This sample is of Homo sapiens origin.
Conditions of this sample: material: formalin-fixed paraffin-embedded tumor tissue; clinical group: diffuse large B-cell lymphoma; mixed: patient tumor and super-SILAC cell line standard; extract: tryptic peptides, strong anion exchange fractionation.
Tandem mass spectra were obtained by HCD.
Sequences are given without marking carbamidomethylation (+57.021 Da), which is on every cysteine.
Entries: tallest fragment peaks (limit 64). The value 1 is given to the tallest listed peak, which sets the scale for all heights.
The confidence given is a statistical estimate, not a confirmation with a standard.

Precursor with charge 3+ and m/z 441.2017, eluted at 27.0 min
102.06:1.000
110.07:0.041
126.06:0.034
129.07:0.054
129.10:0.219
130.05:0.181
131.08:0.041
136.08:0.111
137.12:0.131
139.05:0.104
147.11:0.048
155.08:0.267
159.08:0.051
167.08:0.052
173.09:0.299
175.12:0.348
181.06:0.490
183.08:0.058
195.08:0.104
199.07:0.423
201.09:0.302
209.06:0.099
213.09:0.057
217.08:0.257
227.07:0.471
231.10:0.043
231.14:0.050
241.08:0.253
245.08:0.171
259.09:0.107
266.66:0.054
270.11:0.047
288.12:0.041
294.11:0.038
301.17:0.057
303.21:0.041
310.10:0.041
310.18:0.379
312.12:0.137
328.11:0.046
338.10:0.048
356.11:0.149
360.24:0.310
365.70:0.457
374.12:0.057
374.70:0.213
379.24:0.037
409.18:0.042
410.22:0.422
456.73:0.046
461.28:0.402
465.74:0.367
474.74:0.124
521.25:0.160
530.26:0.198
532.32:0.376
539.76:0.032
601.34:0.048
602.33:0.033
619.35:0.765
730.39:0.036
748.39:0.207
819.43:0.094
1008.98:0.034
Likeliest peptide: EDEEAESATGKR 0.99
Chemical formula: C51H84N16O25; Matched intensity: 75%; Backbone bonds with an ion: 10 of 11; Taxon: Homo sapiens
Peak assignments: 102.06 = a1, 131.08 = int(SA-CO), 155.08 = int(AT-H2O), 159.08 = int(SA), 173.09 = int(AT), 175.12 = y1, 183.08 = int(EA-H2O), 201.09 = int(EA), 217.08 = a2, 227.07 = b2-H2O, 231.10 = int(EE-CO), 231.14 = y4 2+, 241.08 = int(EE-H2O), 245.08 = b2, 259.09 = int(EE), 266.66 = y5 2+, 270.11 = int(AES-H2O), 288.12 = int(AES), 301.17 = y6-H2O 2+, 303.21 = y2, 310.18 = y6 2+, 356.11 = b3-H2O, 360.24 = y3, 365.70 = y7-H2O 2+, 374.12 = b3, 374.70 = y7 2+, 410.22 = y8 2+, 461.28 = y4, 465.74 = y9-H2O 2+, 474.74 = y9 2+, 530.26 = y10-H2O 2+, 532.32 = y5, 601.34 = y6-H2O, 602.33 = y6-NH3, 619.35 = y6, 748.39 = y7, 819.43 = y8